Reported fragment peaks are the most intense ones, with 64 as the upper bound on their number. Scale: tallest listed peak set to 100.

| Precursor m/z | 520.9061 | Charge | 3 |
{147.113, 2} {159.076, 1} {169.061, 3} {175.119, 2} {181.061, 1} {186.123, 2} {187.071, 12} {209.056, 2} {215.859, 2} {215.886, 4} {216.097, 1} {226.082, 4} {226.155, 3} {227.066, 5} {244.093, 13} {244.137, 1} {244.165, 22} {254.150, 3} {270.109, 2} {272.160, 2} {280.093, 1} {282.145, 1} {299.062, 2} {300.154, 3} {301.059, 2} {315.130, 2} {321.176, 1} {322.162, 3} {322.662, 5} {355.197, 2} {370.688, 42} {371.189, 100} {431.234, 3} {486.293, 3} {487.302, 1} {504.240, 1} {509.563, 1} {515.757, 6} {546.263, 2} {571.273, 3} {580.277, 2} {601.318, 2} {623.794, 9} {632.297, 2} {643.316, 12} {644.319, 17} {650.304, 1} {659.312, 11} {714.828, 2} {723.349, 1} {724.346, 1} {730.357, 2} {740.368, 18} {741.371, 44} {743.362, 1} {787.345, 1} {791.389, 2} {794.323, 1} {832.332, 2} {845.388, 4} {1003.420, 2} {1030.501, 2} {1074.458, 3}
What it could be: {"DQASEGKDEDLEPK": 0.99}
Modified residues: none
Mass error: +0.9 ppm
Explained intensity: 24%
Bond coverage: 10 of 13
Taxon: Bos taurus
Order not shown by the fragments: D1-Q2, G6-K7, L11-E12
Annotated peaks: 244.165 y2 | 244.093 b2 | 659.312 y12++ | 623.794 y11++ | 515.757 y9++ | 227.066 b2-NH3 | 845.388 y7 | 226.082 b2-H2O | 486.293 y4 | 226.155 y2-H2O | 571.273 y10-H2O++ | 714.828 y13-NH3++ | 147.113 y1 | 1030.501 y9 | 355.197 y3-H2O | 730.357 y6 | 315.130 b3 | 580.277 y10++ | 601.318 y5 | 650.304 y12-H2O++ | 216.097 a2
Probable second peptide in the scan: EGIPPDQQR, 2+, precursor 520.26. Ions: 175.119 y1 | 187.071 b2 | 300.154 b3 | 431.234 y3 | 546.263 y4 | 643.316 y5 | 740.368 y6

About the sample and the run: Species sampled: Bos taurus. Sample conditions: material: hypothalamic arcuate nucleus. Protease: trypsin. Acquisition details: instrument Q Exactive HF, fragmentation HCD.